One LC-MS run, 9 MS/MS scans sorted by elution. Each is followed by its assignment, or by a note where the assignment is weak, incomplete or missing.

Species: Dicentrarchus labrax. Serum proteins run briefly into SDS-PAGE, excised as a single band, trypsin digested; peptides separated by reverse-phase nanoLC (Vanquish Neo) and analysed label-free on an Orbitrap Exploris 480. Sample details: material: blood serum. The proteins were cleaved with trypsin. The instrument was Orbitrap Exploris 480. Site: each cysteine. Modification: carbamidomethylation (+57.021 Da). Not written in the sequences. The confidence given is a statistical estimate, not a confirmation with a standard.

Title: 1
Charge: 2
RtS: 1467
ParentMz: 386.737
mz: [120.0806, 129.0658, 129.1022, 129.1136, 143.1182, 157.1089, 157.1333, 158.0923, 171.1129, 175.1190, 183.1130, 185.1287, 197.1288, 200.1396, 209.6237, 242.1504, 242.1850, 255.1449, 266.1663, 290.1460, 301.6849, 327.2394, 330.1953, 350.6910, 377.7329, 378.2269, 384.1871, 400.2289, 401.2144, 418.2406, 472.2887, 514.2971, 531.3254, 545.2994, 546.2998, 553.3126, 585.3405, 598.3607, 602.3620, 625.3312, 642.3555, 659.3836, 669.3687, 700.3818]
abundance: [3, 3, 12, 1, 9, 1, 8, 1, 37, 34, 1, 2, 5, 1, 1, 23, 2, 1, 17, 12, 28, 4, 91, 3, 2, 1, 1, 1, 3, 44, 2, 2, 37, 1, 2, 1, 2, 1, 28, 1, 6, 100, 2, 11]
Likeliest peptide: LGALKDR
How sure: high, 99%
Competing matches: none close
Theoretical neutral mass: 771.4603 Da
Explained intensity: 90%
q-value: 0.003
Protein match: Fibrinogen C-terminal domain-containing protein (fga, A0A8C4DM08)
Peptide ends: one end was not made by the enzyme
Peak identities: 129.0658 (int GA), 129.1136 (imm R), 143.1182 (a2), 157.1089 (y1-H2O), 157.1333 (int AL-CO), 158.0923 (y1-NH3), 171.1129 (b2), 175.1190 (y1), 185.1287 (int AL), 242.1504 (b3), 242.1850 (int LK), 266.1663 (y4++), 290.1460 (y2), 301.6849 (y5++), 330.1953 (y6++), 377.7329 (prec-H2O++), 378.2269 (prec-NH3++), 400.2289 (y3-H2O), 401.2144 (y3-NH3), 418.2406 (y3), 514.2971 (y4-NH3), 531.3254 (y4), 585.3405 (y5-NH3), 598.3607 (b6), 602.3620 (y5), 642.3555 (y6-NH3), 659.3836 (y6)

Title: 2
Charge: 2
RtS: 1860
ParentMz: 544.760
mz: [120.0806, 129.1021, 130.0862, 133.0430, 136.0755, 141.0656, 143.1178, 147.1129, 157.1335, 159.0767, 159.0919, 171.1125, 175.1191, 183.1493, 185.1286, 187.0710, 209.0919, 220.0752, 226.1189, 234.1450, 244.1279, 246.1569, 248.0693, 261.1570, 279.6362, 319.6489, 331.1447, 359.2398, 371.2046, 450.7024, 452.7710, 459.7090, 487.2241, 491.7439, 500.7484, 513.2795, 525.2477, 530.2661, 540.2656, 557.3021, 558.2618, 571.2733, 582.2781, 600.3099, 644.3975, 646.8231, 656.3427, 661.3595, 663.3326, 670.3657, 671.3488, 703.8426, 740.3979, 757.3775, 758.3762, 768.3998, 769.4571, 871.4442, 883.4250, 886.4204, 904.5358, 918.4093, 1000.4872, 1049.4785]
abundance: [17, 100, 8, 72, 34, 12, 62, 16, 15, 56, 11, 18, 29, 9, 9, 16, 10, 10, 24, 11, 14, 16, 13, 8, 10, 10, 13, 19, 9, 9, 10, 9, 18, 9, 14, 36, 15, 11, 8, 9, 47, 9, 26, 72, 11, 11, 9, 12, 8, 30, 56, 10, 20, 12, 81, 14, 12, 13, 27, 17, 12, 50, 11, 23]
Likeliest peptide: GICSASGLN[Ammonia-loss]AR
How sure: medium, 70%
Competing matches: none close
Peak identities: 133.0430 (imm C(cam)), 143.1178 (a2), 171.1125 (b2), 175.1191 (y1), 246.1569 (y2), 331.1447 (b3), 450.7024 (y9-H2O++), 459.7090 (y9++), 513.2795 (y5), 600.3099 (y6), 671.3488 (y7), 758.3762 (y8), 918.4093 (y9)

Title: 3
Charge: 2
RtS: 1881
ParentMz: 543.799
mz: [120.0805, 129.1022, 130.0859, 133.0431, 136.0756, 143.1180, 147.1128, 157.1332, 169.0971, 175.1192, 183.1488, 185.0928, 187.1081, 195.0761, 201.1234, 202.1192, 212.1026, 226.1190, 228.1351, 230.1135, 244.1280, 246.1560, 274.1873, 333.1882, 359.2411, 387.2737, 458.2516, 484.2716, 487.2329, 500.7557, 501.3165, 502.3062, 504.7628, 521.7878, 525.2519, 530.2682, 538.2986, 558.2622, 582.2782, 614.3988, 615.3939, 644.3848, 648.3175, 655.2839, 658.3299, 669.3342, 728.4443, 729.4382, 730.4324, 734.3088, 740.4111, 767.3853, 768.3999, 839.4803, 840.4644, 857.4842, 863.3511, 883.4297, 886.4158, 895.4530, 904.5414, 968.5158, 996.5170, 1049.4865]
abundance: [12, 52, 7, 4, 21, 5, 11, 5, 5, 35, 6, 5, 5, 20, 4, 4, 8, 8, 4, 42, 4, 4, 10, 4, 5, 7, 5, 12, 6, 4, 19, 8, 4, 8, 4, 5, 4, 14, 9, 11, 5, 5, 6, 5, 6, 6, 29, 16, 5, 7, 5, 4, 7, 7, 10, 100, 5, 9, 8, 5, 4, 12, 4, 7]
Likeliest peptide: TQQ[Deamidated]NINIVR
How sure: medium, 70%
Competing matches: TQQN[Deamidated]INIVR, very low, 25%
The doubt is over which residue is modified.
Protein match: Prothrombin (f2, A0A8C4GZK5)
Peak identities (best match): 175.1192 (y1), 202.1192 (a2), 212.1026 (b2-H2O), 228.1351 (int NI), 230.1135 (b2), 274.1873 (y2), 387.2737 (y3), 501.3165 (y4), 614.3988 (y5), 728.4443 (y6), 840.4644 (y7-NH3), 857.4842 (y7), 895.4530 (b8-NH3), 968.5158 (y8-NH3)

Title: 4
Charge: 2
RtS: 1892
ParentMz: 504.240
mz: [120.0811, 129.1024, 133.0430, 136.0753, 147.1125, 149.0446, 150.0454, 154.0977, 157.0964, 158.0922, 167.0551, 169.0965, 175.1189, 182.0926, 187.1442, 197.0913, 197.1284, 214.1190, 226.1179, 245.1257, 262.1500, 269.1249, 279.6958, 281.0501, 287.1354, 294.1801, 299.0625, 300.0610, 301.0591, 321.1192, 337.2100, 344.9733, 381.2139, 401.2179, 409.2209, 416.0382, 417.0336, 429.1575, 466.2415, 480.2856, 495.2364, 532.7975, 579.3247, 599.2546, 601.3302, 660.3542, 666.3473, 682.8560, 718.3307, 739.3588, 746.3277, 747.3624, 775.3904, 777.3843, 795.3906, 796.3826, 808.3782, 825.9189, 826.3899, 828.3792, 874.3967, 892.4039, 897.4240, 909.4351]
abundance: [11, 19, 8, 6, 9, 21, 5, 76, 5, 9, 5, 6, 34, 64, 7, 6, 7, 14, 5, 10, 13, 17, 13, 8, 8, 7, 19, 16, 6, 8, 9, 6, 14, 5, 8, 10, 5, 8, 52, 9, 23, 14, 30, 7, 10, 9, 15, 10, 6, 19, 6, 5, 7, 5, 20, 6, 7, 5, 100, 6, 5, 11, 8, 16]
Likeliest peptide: no peptide assigned

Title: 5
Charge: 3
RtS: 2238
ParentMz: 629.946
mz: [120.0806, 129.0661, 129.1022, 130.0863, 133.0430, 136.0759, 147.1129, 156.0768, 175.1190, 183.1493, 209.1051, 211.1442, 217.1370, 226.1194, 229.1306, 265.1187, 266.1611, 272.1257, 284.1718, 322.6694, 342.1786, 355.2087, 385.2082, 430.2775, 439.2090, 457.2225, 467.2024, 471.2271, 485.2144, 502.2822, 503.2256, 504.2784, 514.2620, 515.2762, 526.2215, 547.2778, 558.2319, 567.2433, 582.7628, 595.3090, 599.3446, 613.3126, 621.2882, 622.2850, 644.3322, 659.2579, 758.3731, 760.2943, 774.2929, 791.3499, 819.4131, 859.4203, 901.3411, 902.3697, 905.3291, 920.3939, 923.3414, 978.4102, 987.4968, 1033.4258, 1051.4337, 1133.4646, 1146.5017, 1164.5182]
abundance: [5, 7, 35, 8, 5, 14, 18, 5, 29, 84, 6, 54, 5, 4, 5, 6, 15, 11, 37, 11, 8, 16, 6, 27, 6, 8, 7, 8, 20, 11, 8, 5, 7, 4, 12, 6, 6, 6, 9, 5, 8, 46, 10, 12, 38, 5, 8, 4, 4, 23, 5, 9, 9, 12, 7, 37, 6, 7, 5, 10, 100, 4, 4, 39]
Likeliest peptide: AGSCTHSAEQTNPWWR
How sure: fairly high, 90%
Competing matches: none close
Theoretical neutral mass: 1886.8118 Da
Explained intensity: 13%
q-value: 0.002
Protein match: Fucose binding lectin (B5AXH0)
Peptide ends: one end was not made by the enzyme
Peak identities: 129.0661 (b2), 133.0430 (imm C(cam)), 175.1190 (y1), 322.6694 (y4++), 547.2778 (y3), 644.3322 (y4), 758.3731 (y5), 859.4203 (y6), 901.3411 (b9)

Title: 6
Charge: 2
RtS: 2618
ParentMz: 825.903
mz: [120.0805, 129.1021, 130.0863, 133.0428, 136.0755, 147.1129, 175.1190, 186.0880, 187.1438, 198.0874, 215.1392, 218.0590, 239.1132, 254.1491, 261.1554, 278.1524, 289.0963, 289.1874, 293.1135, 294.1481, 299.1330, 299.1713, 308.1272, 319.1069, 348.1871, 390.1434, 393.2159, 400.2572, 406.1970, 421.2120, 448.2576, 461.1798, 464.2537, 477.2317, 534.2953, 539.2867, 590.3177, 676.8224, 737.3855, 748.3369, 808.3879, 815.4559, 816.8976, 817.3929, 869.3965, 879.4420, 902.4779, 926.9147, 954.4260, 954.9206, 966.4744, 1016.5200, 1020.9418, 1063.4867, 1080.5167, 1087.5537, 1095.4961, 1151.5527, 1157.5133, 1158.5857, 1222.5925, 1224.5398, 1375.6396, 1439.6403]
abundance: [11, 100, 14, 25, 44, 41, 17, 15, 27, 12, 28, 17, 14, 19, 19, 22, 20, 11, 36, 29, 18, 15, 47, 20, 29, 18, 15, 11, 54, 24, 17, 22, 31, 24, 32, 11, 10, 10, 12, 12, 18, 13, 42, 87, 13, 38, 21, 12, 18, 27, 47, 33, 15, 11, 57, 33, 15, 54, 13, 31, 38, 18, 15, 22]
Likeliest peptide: QGLKENEDFIESNK
How sure: high, 99%
Competing matches: none close
Theoretical neutral mass: 1649.7897 Da
Explained intensity: 29%
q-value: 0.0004
Protein match: Hephaestin (cp, A0A8C4EIT7)
Peptide ends: one end was not made by the enzyme
Peak identities: 120.0805 (imm F), 129.1021 (y1-H2O), 130.0863 (y1-NH3), 147.1129 (y1), 186.0880 (b2), 261.1554 (y2), 299.1713 (b3), 348.1871 (y3), 477.2317 (y4), 539.2867 (b5-NH3), 590.3177 (y5), 676.8224 (y11++), 737.3855 (y6), 816.8976 (prec-H2O++), 817.3929 (prec-NH3++), 1095.4961 (y9), 1224.5398 (y10)

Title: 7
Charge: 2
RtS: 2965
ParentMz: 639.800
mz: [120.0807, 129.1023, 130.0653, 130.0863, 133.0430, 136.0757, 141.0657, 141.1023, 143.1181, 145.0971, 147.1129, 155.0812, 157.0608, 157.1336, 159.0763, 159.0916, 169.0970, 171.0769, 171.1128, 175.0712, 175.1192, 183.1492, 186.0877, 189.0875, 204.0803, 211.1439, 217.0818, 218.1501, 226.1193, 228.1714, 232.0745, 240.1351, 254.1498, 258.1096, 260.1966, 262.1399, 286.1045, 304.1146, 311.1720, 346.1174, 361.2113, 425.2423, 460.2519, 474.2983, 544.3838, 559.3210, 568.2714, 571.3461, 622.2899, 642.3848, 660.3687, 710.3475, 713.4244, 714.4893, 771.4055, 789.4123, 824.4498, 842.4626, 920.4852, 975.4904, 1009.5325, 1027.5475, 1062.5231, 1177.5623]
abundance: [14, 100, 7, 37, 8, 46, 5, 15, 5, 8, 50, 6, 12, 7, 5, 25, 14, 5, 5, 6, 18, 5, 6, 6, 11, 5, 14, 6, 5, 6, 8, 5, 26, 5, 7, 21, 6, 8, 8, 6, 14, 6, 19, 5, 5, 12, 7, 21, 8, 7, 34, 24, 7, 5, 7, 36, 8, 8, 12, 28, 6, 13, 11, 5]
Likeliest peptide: TN[Deamidated]SWETVGVER
How sure: high, 99%
Competing matches: none close
Theoretical neutral mass: 1277.5888 Da
Explained intensity: 26%
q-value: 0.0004
Protein match: Complement component c3b, tandem duplicate 1 (LOC127354096, A0A8C4GSL5)
Peak identities: 159.0916 (imm W), 175.1192 (y1), 189.0875 (a2), 217.0818 (b2), 286.1045 (b3-H2O), 304.1146 (b3), 460.2519 (y4), 559.3210 (y5), 660.3687 (y6), 771.4055 (y7-H2O), 789.4123 (y7), 975.4904 (y8), 1062.5231 (y9)

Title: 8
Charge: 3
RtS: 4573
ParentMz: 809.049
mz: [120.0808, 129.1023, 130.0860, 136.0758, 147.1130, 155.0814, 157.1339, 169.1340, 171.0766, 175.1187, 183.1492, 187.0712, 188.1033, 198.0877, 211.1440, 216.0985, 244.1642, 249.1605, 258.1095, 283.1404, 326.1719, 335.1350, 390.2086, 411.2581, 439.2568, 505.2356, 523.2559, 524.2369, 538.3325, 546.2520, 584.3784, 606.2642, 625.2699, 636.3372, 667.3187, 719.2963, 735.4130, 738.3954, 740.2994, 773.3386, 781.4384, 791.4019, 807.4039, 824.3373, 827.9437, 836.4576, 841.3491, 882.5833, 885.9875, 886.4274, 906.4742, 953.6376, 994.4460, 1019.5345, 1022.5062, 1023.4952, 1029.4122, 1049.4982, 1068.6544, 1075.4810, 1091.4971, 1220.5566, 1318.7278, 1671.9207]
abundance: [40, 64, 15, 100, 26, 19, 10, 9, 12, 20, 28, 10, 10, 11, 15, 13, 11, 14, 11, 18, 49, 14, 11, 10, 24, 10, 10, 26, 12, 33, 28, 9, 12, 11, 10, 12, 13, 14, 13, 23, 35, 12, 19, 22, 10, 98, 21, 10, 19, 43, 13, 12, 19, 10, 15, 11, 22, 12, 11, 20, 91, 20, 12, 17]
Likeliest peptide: M[Oxidation]HGINGFLYGNLPGLSMCQGNK picked at isotope +1
How sure: medium, 75%
Competing matches: MH[Oxidation]GINGFLYGNLPGLSMCQGNK picked at isotope +1, very low, 15%
The doubt is over which residue is modified.
Protein match: Hephaestin (cp, A0A8C4EIT7)
Peak identities (best match): 120.0808 (imm F), 129.1023 (y1-H2O), 130.0860 (y1-NH3), 136.0758 (imm Y), 147.1130 (y1), 335.1350 (int YGN), 546.2520 (y10++), 606.2642 (y5), 667.3187 (b12++), 773.3386 (b7), 824.3373 (y7), 886.4274 (b8), 994.4460 (y9), 1049.4982 (b9), 1091.4971 (y10), 1220.5566 (b11)

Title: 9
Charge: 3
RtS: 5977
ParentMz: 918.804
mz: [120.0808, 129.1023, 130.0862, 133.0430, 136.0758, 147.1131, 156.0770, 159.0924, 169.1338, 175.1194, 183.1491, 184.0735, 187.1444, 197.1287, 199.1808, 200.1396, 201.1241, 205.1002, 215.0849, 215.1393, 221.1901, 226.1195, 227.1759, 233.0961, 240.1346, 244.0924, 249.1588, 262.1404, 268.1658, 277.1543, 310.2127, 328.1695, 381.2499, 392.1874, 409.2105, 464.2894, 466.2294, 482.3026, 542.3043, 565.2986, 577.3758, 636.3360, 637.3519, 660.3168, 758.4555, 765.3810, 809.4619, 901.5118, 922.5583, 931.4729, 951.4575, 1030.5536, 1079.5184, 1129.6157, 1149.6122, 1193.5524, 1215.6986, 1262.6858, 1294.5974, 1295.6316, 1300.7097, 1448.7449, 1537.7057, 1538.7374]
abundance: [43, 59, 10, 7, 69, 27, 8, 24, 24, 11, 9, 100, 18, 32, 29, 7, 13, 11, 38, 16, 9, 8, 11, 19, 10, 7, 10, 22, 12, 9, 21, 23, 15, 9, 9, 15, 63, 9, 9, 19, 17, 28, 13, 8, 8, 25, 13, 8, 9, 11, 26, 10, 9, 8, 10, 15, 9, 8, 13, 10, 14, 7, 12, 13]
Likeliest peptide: MTLPVIATIYLDQTNQWEAVGFDK picked at isotope +1
How sure: high, 99%
Competing matches: none close
Theoretical neutral mass: 2752.3782 Da
Explained intensity: 64%
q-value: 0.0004
Protein match: Complement C3 (LOC127354389, A0A8C4HN87)
Peak identities: 120.0808 (imm F), 129.1023 (y1-H2O), 130.0862 (y1-NH3), 136.0758 (imm Y), 147.1131 (y1), 159.0924 (imm W), 169.1338 (int PV-CO), 187.1444 (int TL-CO), 197.1287 (int PV), 205.1002 (a2), 215.0849 (b2-H2O), 215.1393 (int TL), 233.0961 (b2), 244.0924 (int DQ), 249.1588 (int IY-CO), 262.1404 (y2), 277.1543 (int IY), 310.2127 (int LPV), 328.1695 (b3-H2O), 381.2499 (int PVIA), 392.1874 (y3-NH3), 409.2105 (y3), 466.2294 (y4), 542.3043 (b5), 565.2986 (y5), 636.3360 (y6), 765.3810 (y7), 809.4619 (b8-H2O), 951.4575 (y8), 1079.5184 (y9), 1193.5524 (y10), 1294.5974 (y11), 1537.7057 (y13)